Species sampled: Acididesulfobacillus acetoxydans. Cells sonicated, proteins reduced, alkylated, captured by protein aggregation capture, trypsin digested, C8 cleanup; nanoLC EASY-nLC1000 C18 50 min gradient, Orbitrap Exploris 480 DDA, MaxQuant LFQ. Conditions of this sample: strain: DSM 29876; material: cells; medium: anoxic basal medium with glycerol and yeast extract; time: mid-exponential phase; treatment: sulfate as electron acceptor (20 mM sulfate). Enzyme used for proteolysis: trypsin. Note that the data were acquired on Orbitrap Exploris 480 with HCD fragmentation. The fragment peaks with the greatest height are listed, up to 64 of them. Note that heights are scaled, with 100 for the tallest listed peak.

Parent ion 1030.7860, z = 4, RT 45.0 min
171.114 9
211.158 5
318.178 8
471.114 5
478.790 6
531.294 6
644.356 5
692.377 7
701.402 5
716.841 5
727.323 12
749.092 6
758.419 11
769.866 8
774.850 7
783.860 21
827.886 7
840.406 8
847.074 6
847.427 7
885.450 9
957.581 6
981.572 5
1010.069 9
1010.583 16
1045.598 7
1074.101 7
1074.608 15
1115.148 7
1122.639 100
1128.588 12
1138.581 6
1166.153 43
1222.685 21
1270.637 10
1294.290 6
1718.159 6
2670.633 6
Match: IGAPDAATGSLANEGKLVHDGYTLWQNLVNQQGGLNVNGK
Confidence in the match: 60%
Precursor neutral mass: 4119.115 Da
Identified fragments:
y11: 1128.588
y8: 758.419
b2: 171.114
y3: 318.178
y5: 531.294
y7: 701.402